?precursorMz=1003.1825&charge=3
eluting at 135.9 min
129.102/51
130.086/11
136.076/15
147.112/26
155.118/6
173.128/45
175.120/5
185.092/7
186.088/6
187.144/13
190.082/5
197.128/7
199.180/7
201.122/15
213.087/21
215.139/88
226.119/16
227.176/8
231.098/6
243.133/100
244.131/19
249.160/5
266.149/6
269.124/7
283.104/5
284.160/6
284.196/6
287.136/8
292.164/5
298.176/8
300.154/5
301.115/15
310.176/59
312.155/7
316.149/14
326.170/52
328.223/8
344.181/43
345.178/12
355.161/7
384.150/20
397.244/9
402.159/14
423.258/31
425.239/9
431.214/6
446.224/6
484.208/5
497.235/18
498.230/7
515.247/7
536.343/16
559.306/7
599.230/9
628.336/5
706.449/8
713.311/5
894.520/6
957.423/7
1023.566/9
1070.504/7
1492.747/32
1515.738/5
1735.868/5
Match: IETVDGQTILTTDKPQEDESTGLIIYK
Match probability: 0.90
PTMs: none
Calculated mass: 3006.5285 Da
Intensity explained: 79%
From protein: Lipoprotein (PMI1737, B4EZ34)
Residues: 28-54
Assigned peaks:
- y1, 147.112
- y2, 310.176
- y3, 423.258
- y4, 536.343
- y6, 706.449
- y8, 894.520
- y9, 1023.566
- y13, 1492.747
- y15, 1735.868
- b2, 243.133
- b3, 344.181
- y1-H2O, 129.102
- y1-NH3, 130.086
- y2-H2O, 292.164
- b3-H2O, 326.170
- b4-H2O, 425.239
- a2, 215.139
- internal TV-CO, 173.128
- internal GQ, 186.088
- internal IL-CO, 199.180
- internal TV, 201.122
- internal ET-H2O, 213.087
- internal PQ, 226.119
- internal IL, 227.176
- internal ET, 231.098
- internal GQT-H2O, 269.124
- internal GLI, 284.196
- internal GQT, 287.136
- internal DGQ, 301.115
- internal TVD, 316.149
- internal TIL, 328.223
- internal TDK, 345.178
- internal PQE, 355.161
- internal DGQT, 402.159
- internal LTTD, 431.214
- internal TTDK, 446.224
- internal PQEDE, 599.230
- imm. Y, 136.076

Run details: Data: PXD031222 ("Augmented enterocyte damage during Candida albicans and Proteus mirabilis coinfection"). Species listed for the study: Candida albicans and Proteus mirabilis HI4320. Sample details: strain: HI4320; medium: KBM cell culture medium; treatment: none (unconditioned medium); time: 5 h. Protein cleavage by trypsin. The peptides were measured on Q Exactive HF.